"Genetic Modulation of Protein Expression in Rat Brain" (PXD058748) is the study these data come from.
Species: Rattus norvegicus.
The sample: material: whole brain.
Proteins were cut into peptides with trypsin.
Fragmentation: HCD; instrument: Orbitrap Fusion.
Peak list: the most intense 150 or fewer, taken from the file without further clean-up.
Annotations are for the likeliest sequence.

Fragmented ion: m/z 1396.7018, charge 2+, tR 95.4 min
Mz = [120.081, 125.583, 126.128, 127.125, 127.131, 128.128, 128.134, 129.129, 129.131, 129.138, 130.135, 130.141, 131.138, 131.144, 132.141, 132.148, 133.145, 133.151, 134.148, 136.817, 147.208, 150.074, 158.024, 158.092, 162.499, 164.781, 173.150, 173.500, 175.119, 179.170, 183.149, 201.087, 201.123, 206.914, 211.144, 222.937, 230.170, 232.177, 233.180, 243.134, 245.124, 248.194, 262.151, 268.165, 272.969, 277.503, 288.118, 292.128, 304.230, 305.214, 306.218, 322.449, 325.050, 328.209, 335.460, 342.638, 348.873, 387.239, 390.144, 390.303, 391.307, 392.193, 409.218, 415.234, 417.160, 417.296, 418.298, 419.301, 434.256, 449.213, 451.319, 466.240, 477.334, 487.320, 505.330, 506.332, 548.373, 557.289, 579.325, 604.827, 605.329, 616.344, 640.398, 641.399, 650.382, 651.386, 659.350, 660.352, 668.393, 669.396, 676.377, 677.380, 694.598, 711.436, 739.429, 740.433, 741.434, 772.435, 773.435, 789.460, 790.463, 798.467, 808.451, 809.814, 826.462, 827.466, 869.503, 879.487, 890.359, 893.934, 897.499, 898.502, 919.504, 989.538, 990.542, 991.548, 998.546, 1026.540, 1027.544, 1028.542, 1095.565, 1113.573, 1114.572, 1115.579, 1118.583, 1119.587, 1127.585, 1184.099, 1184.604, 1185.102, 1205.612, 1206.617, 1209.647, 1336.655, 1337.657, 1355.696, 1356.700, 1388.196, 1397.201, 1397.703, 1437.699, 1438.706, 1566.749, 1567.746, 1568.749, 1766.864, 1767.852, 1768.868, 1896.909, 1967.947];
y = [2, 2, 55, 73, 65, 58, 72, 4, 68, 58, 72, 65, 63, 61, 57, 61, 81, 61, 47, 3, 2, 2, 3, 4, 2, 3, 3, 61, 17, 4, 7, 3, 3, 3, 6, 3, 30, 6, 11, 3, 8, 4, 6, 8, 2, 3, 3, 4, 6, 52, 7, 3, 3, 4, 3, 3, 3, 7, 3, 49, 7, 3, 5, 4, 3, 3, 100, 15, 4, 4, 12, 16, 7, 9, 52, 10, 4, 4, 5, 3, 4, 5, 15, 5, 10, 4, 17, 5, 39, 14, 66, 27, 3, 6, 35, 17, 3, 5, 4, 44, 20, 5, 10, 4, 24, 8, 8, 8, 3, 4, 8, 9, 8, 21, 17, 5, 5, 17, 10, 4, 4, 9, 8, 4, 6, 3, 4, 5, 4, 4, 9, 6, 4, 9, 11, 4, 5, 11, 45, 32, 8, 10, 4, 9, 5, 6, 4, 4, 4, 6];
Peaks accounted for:
m/z 175.119: y1+ +R
m/z 262.151: y2+ +S
m/z 409.218: y3+ +F
m/z 466.240: y4+ +G
m/z 579.325: y5+ +L
m/z 676.377: y6+ +P
m/z 789.460: y7+ +L
m/z 989.538: y9+ +AE
m/z 1118.583: y10+ +E
m/z 1205.612: y11+ +S
m/z 1336.655: y12+ +M
m/z 1437.699: y13+ +T
m/z 1566.749: y14+ +E
m/z 1766.864: y16+ +SL
m/z 418.298: b1+ +(+304.21)-L
m/z 505.330: b2+ +S
m/z 668.393: b3+ +Y
m/z 739.429: b4+ +A
m/z 826.462: b5+ +S
m/z 897.499: b6+ +A
m/z 1026.540: b7+ +E
m/z 1113.573: b8+ +S
m/z 1355.696: b10+ +LE
m/z 158.092: y1-NH3+
m/z 245.124: y2-NH3+
m/z 392.193: y3-NH3+
m/z 449.213: y4-NH3+
m/z 659.350: y6-NH3+
m/z 772.435: y7-NH3+
m/z 487.320: b2-H2O+
m/z 650.382: b3-H2O+
m/z 808.451: b5-H2O+
m/z 879.487: b6-H2O+
m/z 1095.565: b8-H2O+
m/z 390.303: a1+
m/z 477.334: a2+
m/z 640.398: a3+
m/z 711.436: a4+
m/z 798.467: a5+
m/z 869.503: a6+
m/z 998.546: a7+
m/z 1388.196: prec-NH3++
m/z 183.149: int. LP-CO
m/z 201.087: int. AE
m/z 201.123: int. SL
m/z 211.144: int. LP
m/z 243.134: int. LE
m/z 268.165: int. PLG
m/z 288.118: int. SAE
m/z 292.128: int. GFS
m/z 415.234: int. PLGF
m/z 417.160: int. SEAE
m/z 120.081: Imm-F
m/z 305.214: tag ion
m/z 126.128: reporter
m/z 127.125: reporter
m/z 127.131: reporter
m/z 128.128: reporter
m/z 128.134: reporter
m/z 129.129: reporter
m/z 129.131: reporter
m/z 129.138: reporter
m/z 130.135: reporter
m/z 130.141: reporter
m/z 131.138: reporter
m/z 131.144: reporter
m/z 132.141: reporter
m/z 132.148: reporter
m/z 133.145: reporter
m/z 133.151: reporter
m/z 134.148: reporter
m/z 306.218: tag ion iso1
m/z 391.307: a1+ iso1
m/z 419.301: b1+ iso1
m/z 506.332: b2+ iso1
m/z 641.399: a3+ iso1
m/z 651.386: b3-H2O+ iso1
m/z 660.352: y6-NH3+ iso1
m/z 669.396: b3+ iso1
m/z 677.380: y6+ iso1
m/z 740.433: b4+ iso1
m/z 741.434: b4+ iso2
m/z 773.435: y7-NH3+ iso1
m/z 790.463: y7+ iso1
m/z 827.466: b5+ iso1
m/z 898.502: b6+ iso1
m/z 990.542: y9+ iso1
m/z 991.548: y9+ iso2
m/z 1027.544: b7+ iso1
m/z 1028.542: b7+ iso2
m/z 1114.572: b8+ iso1
m/z 1115.579: b8+ iso2
m/z 1119.587: y10+ iso1
m/z 1206.617: y11+ iso1
m/z 1337.657: y12+ iso1
m/z 1356.700: b10+ iso1
m/z 1438.706: y13+ iso1
Top hit: (+304.21)-LSYASAESLETMSEAELPLGFSR [0.99]
Modified residues: a TMTpro tag on the N-terminus
Molecular formula: C116[13C]7H195N27[15N]2O42S
Theoretical neutral mass: 2791.3911 Da
Measured neutral mass: 2791.389 Da
Residues whose order the peaks leave open: A15-E16